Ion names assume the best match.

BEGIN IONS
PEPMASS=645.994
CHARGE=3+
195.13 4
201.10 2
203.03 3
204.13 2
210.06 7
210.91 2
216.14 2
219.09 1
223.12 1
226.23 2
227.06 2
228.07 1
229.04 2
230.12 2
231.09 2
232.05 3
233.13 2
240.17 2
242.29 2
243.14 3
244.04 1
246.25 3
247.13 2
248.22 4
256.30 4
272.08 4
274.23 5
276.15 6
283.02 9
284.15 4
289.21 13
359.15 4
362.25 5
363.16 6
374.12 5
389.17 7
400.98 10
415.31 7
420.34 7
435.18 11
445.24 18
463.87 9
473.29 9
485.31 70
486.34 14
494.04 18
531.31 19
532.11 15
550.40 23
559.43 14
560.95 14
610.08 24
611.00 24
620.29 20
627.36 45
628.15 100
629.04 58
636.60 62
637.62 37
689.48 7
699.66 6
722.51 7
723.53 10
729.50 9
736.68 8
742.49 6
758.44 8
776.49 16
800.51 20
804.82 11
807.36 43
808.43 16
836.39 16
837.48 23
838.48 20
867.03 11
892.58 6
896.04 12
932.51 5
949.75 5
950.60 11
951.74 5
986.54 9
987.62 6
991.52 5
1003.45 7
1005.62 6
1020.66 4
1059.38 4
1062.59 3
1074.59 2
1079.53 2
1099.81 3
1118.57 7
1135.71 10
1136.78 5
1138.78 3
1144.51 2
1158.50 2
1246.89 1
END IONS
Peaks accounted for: none
Peptide matches: no reliable match

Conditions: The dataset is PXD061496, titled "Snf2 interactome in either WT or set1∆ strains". The sample under study is from Saccharomyces cerevisiae. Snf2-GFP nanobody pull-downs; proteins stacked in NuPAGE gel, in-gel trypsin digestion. Conditions of this sample: material: Snf2-GFP affinity purification; extract: GFP nanobody pull-down, in-gel trypsin digest. The proteins were cleaved with trypsin. Instrument for these spectra: Orbitrap Fusion. Fragment tolerance: 0.5 m/z.